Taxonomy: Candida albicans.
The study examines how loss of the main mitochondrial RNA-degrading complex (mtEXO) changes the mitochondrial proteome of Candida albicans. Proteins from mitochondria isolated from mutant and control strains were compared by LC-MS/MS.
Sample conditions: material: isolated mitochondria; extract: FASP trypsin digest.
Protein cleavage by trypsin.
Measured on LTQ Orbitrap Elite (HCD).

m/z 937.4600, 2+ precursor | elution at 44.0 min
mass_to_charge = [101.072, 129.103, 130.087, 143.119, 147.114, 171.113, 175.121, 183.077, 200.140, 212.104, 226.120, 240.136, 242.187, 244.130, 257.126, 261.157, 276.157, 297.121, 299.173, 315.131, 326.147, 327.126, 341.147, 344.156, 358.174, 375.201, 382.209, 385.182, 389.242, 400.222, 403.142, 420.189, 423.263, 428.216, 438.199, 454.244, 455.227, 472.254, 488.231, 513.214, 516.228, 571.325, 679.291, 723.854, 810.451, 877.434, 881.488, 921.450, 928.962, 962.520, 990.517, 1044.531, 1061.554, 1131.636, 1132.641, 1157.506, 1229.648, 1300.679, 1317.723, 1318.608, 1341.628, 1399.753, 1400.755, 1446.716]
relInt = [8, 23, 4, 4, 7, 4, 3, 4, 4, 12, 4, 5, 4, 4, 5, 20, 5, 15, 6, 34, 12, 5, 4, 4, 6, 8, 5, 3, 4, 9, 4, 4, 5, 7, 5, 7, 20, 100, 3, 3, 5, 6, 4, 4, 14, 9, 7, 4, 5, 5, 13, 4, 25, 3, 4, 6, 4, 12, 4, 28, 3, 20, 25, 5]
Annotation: 129.103 is y1-H2O, 130.087 is y1-NH3, 147.114 is y1, 183.077 is b2-H2O, 276.157 is y2, 297.121 is b3-H2O, 315.131 is b3, 389.242 is y3, 400.222 is a4, 428.216 is b4, 516.228 is y9-H2O++, 723.854 is y13++, 1318.608 is y12, 1446.716 is y13
Matches:
- EANIKPATDDEATEIEK, highly likely
Modified residues: none
Formula: C78H128N20O33
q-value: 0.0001
Taxon: Candida albicans
Looks chimeric with: GLQQQGQHLAPAAVPNNK, charge 2, m/z 936.00; its peaks: 171.113 is b2, 261.157 is y2, 299.173 is b3, 375.201 is y3, 472.254 is y4, 571.325 is y5, 810.451 is y8, 877.434 is b8, 881.488 is y9, 990.517 is b9, 1061.554 is b10, 1131.636 is y11, 1229.648 is b12, 1300.679 is b13, 1399.753 is b14